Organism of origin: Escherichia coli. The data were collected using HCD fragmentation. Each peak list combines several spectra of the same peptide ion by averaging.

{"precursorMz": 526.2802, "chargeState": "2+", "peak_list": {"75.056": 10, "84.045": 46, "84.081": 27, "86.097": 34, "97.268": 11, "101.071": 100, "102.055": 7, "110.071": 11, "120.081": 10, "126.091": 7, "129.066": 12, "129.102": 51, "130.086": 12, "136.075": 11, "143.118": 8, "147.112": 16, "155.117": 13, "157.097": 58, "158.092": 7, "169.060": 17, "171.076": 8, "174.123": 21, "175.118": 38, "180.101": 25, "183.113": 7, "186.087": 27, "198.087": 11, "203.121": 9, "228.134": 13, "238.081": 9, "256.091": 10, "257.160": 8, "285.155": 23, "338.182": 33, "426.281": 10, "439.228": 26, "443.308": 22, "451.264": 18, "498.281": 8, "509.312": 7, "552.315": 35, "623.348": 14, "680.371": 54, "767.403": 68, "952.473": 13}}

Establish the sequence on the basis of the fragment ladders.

Given a precursor m/z of 526.2802 and a charge of 2+, the neutral mass equals 1050.546 Da.

y series (read from the C-terminus; start 19.018, water plus a proton):
y1 175.118: +156.100 = R
y2 338.182: +163.064 = Y
y3 451.264: +113.082 = L/I
y4 552.315: +101.051 = T
y5 623.348: +71.033 = A
y6 680.371: +57.023 = G
y7 767.403: +87.032 = S
y9 952.473: +185.070 = perhaps A + N, or G + Q (order unknown)
What remains between the final y ion and the whole peptide (MH+)? 99.08 = V

b ladder, read from the N-terminal end, beginning with a proton (1.007):
b(n) 157.097: +156.090 = perhaps R, or G + V (order unknown)
b(n) 285.155: +128.058 = Q

Between the cleavages of b 157.097 and y 952.473, by the precursor mass: 57.01 = G

The assignment is VGQSGATIYR, and calculation gives its mass as 1050.546 Da. Note that the steps do not separate L from I.

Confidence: 99%
Ion assignments:
y1 175.118
y2 338.182
y3 451.264
y4 552.315
y5 623.348
y6 680.371
y7 767.403
y9 952.473
b2 157.097
b3 285.155
y1-NH3 158.092
y8-H2O(2+) 439.228
a2 129.102
a3 257.160
internal GA 129.066
internal GQ 186.087
Imm-Q-NH3 84.045
Imm-L/I 86.097
Imm-Q 101.071
Imm-Y 136.075